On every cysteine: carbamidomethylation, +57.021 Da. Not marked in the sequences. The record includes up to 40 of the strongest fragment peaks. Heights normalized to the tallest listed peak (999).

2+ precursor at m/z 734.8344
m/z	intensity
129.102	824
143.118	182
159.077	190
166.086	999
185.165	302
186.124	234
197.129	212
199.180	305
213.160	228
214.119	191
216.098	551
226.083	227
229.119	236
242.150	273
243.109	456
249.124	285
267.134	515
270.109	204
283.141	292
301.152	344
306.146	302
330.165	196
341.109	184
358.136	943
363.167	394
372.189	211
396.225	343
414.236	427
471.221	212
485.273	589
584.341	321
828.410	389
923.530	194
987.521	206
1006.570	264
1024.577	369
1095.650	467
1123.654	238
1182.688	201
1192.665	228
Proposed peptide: DGKLAVEDMEGGTF - 0.99
Modifications: none | Chemical formula: C62H97N15O24S | Monoisotopic mass: 1467.6552 Da | Precursor mass error: -0.6 ppm | Share of listed intensity explained: 43% | Bonds covered: 7 of 13 | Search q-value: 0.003 | Protein: Dihydrolipoyllysine-residue succinyltransferase component of 2-oxoglutarate dehydrogenase complex, mitochondrial (dlst-1, O45148) | Protein positions: 366-379 | Neutral mass: 1467.654 Da
Ion assignments: {"166.086": "y1", "267.134": "y2", "301.152": "b3", "414.236": "b4", "485.273": "b5", "584.341": "b6", "828.410": "b8", "249.124": "y2-18", "306.146": "y3-18", "363.167": "y4-18", "283.141": "b3-18", "396.225": "b4-18", "471.221": "b9-18(2+)", "216.098": "int(GGT)"}

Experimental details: The analysed material came from Caenorhabditis elegans. The digest was prepared with chymotrypsin.